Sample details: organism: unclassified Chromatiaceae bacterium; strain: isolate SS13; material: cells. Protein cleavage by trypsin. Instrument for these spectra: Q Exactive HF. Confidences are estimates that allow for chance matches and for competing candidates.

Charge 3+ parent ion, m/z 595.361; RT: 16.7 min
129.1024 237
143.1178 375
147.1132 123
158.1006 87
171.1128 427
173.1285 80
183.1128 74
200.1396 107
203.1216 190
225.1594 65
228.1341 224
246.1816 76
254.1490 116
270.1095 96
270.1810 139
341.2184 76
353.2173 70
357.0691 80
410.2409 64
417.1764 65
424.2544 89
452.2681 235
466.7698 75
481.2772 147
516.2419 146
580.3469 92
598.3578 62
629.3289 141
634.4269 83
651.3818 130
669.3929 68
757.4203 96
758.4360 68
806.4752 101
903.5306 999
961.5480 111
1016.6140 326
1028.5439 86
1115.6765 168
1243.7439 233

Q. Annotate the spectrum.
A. 147.11: y1 | 634.43: y5 | 806.48: y7 | 903.53: y8 | 452.27: y8++ | 1016.61: y9 | 1115.68: y10 | 1243.74: y12 | 171.11: b2 | 270.18: b3 | 341.22: b4 | 598.36: b7 | 669.39: b8 | 129.10: y1-H2O | 424.25: b5-H2O | 580.35: b7-H2O | 651.38: b8-H2O | 143.12: a2 | 228.13: int(VGA) | 270.11: int(PGD) | 417.18: int(PGDF) | 516.24: int(PGDFV) | 629.33: int(PGDFVI)

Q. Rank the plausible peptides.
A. VAVATVGAVLPGDFVIKK
Posterior probability: 99%

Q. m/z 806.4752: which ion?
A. Assignment for m/z 806.4752: y7, i.e. the last 7 residues (GDFVIKK), charge 1+.

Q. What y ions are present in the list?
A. y1, y5, y7, y8, y9, y10 and y12.

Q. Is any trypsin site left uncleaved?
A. 1 left uncut: after K17.

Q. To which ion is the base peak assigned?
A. The identity of the m/z 903.5306 peak is y8: the last 8 residues (PGDFVIKK), charge 1+.